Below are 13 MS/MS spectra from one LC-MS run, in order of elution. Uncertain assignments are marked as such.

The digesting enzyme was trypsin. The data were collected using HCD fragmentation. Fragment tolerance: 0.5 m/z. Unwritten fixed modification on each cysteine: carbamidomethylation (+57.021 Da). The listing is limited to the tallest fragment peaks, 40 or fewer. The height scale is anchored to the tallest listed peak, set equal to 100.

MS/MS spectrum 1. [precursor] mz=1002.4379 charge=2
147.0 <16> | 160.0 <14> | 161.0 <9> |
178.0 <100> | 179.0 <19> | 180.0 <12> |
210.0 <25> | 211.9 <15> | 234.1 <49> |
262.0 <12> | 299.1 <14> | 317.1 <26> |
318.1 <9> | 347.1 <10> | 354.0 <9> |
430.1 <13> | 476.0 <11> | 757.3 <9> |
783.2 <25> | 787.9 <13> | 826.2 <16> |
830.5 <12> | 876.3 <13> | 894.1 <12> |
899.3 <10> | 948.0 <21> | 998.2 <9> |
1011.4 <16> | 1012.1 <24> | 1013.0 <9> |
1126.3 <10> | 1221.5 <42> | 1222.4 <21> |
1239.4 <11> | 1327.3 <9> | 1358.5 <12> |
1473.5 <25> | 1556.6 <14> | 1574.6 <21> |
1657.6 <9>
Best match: TSQLTDHSEETN(-nh3)SDELSK
Estimated probability: 70%
Close rivals: none of these [30%]
Observed mass: 2002.861 Da
Peak assignments: 234.1 y2+ | 1221.5 y11+ | 317.1 b3+ | 783.2 b7+ | 1473.5 y13+ | 1574.6 y14+ | 1222.4 y11+ isotope | 147.0 y1+ | 299.1 b3-H2O+ | 1556.6 y14-H2O+ | 430.1 b4+ | 787.9 y14++ | 876.3 y8+ | 1358.5 y12+ | 476.0 y4+ | 347.1 y3+ | 757.3 y7-H2O+ | 1657.6 b15+

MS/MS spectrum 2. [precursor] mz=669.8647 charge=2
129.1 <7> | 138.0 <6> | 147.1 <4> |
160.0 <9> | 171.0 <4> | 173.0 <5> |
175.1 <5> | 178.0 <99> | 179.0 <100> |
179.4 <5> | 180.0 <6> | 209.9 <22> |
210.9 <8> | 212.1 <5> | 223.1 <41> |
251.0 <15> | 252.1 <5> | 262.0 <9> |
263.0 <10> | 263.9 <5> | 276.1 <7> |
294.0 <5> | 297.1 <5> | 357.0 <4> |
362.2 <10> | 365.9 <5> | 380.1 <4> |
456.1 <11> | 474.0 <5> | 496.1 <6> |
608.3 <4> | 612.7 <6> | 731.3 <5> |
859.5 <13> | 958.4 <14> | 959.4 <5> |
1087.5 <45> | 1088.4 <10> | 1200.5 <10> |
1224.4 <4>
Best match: HIEVQVVQETR via the M+1 peak
Estimated probability: 99%
Modifications: none
Theoretical neutral mass: 1336.7099 Da
Observed mass: 1337.715 Da (M+1 peak)
Peak assignments: 1087.5 y9+ | 223.1 a2+ | 251.0 b2+ | 958.4 y8+ | 859.5 y7+ | 362.2 b3-H2O+ | 1200.5 y10+ | 1088.4 y9+ isotope | 276.1 y2+ | 731.3 y6+ | 175.1 y1+ | 959.4 y8+ isotope | 380.1 b3+

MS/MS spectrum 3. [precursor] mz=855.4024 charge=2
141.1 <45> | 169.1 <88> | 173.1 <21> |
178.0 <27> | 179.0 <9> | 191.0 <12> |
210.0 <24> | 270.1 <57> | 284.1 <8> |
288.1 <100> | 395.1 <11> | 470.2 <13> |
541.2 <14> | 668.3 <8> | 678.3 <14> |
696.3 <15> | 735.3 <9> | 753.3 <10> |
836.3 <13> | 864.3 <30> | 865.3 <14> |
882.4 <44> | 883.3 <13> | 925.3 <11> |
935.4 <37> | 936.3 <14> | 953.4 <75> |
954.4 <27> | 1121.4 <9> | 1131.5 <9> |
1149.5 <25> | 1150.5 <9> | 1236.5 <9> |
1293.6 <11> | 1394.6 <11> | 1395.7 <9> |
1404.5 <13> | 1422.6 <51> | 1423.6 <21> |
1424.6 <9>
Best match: ESGALTHGEAPVSGEPAT
Estimated probability: 99%
Modifications: none
Theoretical neutral mass: 1708.7904 Da
Observed mass: 1708.790 Da
Peak assignments: 288.1 y3+ | 953.4 b10+ | 270.1 y3-H2O+ | 1422.6 b15+ | 882.4 b9+ | 935.4 b10-H2O+ | 864.3 b9-H2O+ | 954.4 b10+ isotope | 1149.5 b12+ | 1423.6 b15+ isotope | 696.3 b7+ | 678.3 b7-H2O+ | 865.3 b9-H2O+ isotope | 541.2 b6-H2O+ | 936.3 b10-H2O+ isotope | 1404.5 b15-H2O+ | 883.3 b9+ isotope | 191.0 y2+ | 1293.6 b14+ | 925.3 a10+ | 753.3 b8+ | 1150.5 b12+ isotope | 735.3 b8-H2O+ | 1236.5 b13+ | 1131.5 b12-H2O+ | 668.3 a7+

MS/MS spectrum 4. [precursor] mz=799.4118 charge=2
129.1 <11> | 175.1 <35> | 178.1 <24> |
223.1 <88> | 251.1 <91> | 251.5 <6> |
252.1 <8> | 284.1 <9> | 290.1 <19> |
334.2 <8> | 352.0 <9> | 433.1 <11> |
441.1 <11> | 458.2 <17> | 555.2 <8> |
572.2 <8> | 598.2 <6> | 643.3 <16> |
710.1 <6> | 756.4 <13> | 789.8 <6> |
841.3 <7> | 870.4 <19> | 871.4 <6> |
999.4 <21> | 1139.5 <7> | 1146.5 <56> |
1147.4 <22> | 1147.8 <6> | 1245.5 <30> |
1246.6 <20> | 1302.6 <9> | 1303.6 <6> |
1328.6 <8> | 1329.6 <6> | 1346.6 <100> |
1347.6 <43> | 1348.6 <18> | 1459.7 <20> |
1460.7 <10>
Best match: HLTVFENLANPADR via the M+1 peak
Estimated probability: 99%
Modifications: none
Theoretical neutral mass: 1595.8056 Da
Observed mass: 1596.809 Da (M+1 peak)
Peak assignments: 1346.6 y12+ | 251.1 b2+ | 223.1 a2+ | 1146.5 y10+ | 1347.6 y12+ isotope | 175.1 y1+ | 1245.5 y11+ | 1147.4 y10+ isotope | 999.4 y9+ | 1459.7 y13+ | 1246.6 y11+ isotope | 290.1 y2+ | 870.4 y8+ | 458.2 y4+ | 643.3 y6+ | 756.4 y7+ | 441.1 y4-NH3+ | 433.1 b4-H2O+ | 1460.7 y13+ isotope | 352.0 b3+ | 572.2 y5+ | 334.2 b3-H2O+ | 555.2 y5-NH3+ | 1328.6 y12-H2O+ | 1139.5 b10+ | 841.3 b7+ | 598.2 b5+ | 871.4 y8+ isotope | 789.8 p-H2O++

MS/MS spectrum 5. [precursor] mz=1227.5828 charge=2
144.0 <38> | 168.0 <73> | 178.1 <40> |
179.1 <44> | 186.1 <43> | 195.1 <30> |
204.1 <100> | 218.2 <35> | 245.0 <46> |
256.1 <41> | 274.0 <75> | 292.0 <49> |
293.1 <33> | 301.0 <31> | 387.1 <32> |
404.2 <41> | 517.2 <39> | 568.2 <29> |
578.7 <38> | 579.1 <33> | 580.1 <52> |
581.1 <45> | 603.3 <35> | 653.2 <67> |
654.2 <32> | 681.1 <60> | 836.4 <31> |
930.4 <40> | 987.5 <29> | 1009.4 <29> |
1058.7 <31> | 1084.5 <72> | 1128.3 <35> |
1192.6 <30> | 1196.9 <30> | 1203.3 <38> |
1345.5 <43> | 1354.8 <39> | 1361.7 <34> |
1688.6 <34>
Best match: unassigned
Observed mass: 2453.151 Da

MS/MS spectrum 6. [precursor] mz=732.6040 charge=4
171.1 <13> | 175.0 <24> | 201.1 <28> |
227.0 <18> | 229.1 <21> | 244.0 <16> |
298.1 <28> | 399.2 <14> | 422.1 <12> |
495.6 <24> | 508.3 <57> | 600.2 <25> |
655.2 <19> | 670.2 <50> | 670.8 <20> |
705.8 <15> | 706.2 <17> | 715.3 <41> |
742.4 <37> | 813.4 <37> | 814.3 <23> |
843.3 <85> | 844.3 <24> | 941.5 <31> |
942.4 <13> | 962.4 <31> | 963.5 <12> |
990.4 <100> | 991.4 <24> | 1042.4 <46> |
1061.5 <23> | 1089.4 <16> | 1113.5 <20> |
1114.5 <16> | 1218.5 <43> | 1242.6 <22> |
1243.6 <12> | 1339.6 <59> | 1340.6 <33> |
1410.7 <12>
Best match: RQEGEDQFVEVAEAPEATQASFPVHR
Estimated probability: 99%
Modifications: none
Theoretical neutral mass: 2926.3846 Da
Observed mass: 2926.387 Da
Peak assignments: 990.4 b8+ | 843.3 b7+ or b15++ | 1339.6 y12+ | 508.3 y4+ | 670.2 y12++ | 1042.4 y9+ | 1218.5 b10+ | 715.3 b6+ | 813.4 y7+ | 742.4 y6+ | 1340.6 y12+ isotope | 962.4 a8+ | 941.5 y8+ | 600.2 b5+ | 495.6 b8++ | 175.0 y1+ | 991.4 b8+ isotope | 814.3 y7+ isotope | 1061.5 a9+ | 1242.6 y11+ | 1113.5 y10+ | 655.2 y5+ | 706.2 y13++ | 1114.5 y10+ isotope | 1089.4 b9+ | 942.4 y8+ isotope | 1243.6 y11+ isotope | 1410.7 y13+ | 422.1 b7++

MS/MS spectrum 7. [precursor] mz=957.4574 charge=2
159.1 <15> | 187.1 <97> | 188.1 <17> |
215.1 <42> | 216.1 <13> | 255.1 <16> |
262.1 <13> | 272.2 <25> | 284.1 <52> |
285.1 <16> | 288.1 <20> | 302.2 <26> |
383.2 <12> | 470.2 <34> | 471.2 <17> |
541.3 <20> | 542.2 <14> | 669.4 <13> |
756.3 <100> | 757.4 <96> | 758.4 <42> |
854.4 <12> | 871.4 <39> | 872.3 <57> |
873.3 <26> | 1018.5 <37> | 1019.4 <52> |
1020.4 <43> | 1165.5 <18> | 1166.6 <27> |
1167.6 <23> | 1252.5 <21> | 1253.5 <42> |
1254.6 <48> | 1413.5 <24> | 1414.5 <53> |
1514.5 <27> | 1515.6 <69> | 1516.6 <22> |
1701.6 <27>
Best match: TISVTCSFFN(deam)SQAPTPR
Estimated probability: 95%
Modifications: deamidation on N10
Theoretical neutral mass: 1912.8989 Da
Observed mass: 1912.900 Da
Peak assignments: 756.3 y7+ | 187.1 a2+ | 284.1 b3-H2O+ | 215.1 b2+ | 871.4 y8+ | 1018.5 y9+ | 470.2 y4+ | 302.2 b3+ | 272.2 y2+ | 1252.5 y11+ | 541.3 y5+ | 1165.5 y10+ | 255.1 y2-NH3+ | 669.4 y6+ | 854.4 y8-NH3+ | 383.2 b4-H2O+

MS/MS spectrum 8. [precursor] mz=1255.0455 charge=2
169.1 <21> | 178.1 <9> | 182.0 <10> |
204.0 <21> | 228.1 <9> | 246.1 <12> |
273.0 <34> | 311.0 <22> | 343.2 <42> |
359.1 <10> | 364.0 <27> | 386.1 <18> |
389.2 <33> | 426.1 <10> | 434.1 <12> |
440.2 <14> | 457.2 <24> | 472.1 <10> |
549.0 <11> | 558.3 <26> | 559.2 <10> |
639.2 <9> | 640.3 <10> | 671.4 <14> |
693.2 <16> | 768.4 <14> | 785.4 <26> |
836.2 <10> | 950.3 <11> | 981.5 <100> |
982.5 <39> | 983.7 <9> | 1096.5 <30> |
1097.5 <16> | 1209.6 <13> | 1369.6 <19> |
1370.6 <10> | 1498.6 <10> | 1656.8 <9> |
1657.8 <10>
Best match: (carb)-CCLDTCGTECLDPVNITNPVK
Estimated probability: 85%
Close rivals: none of these [15%]
Modifications: carbamylation on the N-terminus
Theoretical neutral mass: 2508.0753 Da
Observed mass: 2508.076 Da
Peak assignments: 981.5 y9+ | 343.2 y3+ | 982.5 y9+ isotope | 1096.5 y10+ | 364.0 b2+ | 785.4 y7+ | 558.3 y5+ | 457.2 y4+ | 204.0 b1+ | 1369.6 y12+ | 1097.5 y10+ isotope | 693.2 b5+ | 440.2 y4-NH3+ | 671.4 y6+ | 768.4 y7-NH3+ | 1209.6 y11+ | 246.1 y2+ | 549.0 y10++ | 1498.6 y13+ | 836.2 b6-NH3+ | 559.2 y5+ isotope | 1370.6 y12+ isotope | 1657.8 y15+ isotope | 228.1 y2-H2O+ | 1656.8 y15+

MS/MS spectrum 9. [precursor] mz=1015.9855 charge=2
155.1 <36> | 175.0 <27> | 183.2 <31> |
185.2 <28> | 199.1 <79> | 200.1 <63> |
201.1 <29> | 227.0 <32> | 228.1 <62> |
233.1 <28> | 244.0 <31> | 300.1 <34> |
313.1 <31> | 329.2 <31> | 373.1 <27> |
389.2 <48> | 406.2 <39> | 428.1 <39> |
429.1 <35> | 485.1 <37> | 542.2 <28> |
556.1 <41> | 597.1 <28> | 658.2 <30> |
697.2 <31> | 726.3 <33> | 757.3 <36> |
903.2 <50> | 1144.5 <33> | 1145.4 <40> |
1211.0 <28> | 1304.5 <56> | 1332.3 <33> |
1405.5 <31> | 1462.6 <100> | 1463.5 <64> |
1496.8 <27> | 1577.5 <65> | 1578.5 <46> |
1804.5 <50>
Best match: LLNLDGTCAD(-h2o)SYSFVFAR
Estimated probability: 30%
Close rivals: LLNLDGTCADS(-h2o)YSFVFAR [10%]; none of these [60%]
Localization is not certain.
Observed mass: 2029.956 Da
Peak assignments under the best match: 1462.6 y13+ | 199.1 a2+ | 1577.5 y14+ | 1463.5 y13+ isotope | 228.1 y2-H2O+ | 1304.5 y11+ | 903.2 y16++ | 1804.5 y16+ | 1578.5 y14+ isotope | 1144.5 y10+ | 726.3 y6+ | 227.0 b2+ | 313.1 a3+ | 1405.5 y12+ | 175.0 y1+

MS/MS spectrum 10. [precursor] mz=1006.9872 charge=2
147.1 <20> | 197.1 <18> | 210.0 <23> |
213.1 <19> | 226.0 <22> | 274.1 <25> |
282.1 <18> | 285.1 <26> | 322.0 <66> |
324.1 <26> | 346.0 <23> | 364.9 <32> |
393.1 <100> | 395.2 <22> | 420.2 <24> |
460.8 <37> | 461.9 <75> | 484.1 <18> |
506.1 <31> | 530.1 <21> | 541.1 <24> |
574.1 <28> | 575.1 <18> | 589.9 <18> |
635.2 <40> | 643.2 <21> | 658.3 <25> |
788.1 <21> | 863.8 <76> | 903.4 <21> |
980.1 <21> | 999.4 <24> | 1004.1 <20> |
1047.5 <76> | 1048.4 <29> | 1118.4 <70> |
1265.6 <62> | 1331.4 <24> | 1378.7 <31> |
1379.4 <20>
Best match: (carb)-YDALEIFAGSGTSGQQLGR
Estimated probability: 85%
Close rivals: none of these [15%]
Modifications: carbamylation on the N-terminus
Theoretical neutral mass: 2011.9599 Da
Observed mass: 2011.960 Da
Peak assignments: 393.1 b3+ | 1047.5 y11+ | 1118.4 y12+ | 322.0 b2+ | 1265.6 y13+ | 635.2 b5+ | 364.9 a3+ | 506.1 b4+ | 1378.7 y14+ | 1048.4 y11+ isotope | 658.3 y6+ | 903.4 y9+

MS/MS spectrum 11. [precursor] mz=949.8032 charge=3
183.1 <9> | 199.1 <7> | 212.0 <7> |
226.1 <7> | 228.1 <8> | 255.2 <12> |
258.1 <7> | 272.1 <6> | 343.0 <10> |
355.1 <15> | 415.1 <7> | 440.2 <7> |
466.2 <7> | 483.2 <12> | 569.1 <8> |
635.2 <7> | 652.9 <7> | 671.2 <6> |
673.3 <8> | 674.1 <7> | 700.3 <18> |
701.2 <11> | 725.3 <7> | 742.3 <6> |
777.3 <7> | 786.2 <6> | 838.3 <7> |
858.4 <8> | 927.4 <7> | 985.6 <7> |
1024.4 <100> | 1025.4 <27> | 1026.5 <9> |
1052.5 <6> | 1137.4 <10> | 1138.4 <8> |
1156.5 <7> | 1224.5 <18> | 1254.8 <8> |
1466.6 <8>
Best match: IDGAVGCIPLCPQELSLPNLGCPNPR
Estimated probability: 90%
Modifications: only the fixed ones
Theoretical neutral mass: 2846.3877 Da
Observed mass: 2846.388 Da
Peak assignments: 1024.4 y9+ | 1025.4 y9+ isotope | 1224.5 y11+ | 700.3 y6+ | 255.2 y2-NH3+ | 483.2 y4+ | 1137.4 y10+ | 673.3 b7+ | 1138.4 y10+ isotope | 569.1 y10++ | 1466.6 y13+ | 1156.5 b11+ | 466.2 y4-NH3+ | 927.4 y8+ | 258.1 a3+ | 786.2 b8+ | 272.1 y2+

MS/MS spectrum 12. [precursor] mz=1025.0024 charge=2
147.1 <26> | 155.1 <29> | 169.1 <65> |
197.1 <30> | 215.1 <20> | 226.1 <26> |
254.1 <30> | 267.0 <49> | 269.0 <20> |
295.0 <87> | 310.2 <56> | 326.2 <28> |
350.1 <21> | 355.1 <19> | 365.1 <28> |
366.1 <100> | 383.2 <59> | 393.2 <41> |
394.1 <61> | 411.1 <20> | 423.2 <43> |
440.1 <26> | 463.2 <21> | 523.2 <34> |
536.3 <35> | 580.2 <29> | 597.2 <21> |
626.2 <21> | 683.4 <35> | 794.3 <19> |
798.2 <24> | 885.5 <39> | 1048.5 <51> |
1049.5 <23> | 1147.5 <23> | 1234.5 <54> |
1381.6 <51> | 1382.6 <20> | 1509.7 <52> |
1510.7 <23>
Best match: unassigned
Observed mass: 2047.990 Da

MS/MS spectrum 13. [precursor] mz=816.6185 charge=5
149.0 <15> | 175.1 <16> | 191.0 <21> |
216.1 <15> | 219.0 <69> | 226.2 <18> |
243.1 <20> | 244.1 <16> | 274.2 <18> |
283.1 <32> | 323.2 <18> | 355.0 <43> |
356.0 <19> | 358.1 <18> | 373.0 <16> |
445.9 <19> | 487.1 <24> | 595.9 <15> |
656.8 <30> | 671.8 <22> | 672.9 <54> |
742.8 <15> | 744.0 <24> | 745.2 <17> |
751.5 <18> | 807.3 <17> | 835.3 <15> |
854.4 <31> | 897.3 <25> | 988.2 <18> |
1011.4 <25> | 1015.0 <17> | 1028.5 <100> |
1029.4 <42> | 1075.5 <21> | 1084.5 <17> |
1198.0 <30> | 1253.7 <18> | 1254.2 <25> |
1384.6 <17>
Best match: AFVPGQPFELQFLVLENEYQVFVNNKPICQFAHR
Estimated probability: 90%
Modifications: only the fixed ones
Theoretical neutral mass: 4078.0564 Da
Observed mass: 4078.056 Da
Peak assignments: 1028.5 y8+ | 219.0 b2+ | 1029.4 y8+ isotope | 1011.4 y16++ or y8-NH3+ | 191.0 a2+ | 1075.5 y17++ | 1253.7 y20++ or y10-NH3+ | 1384.6 y11+ | 175.1 y1+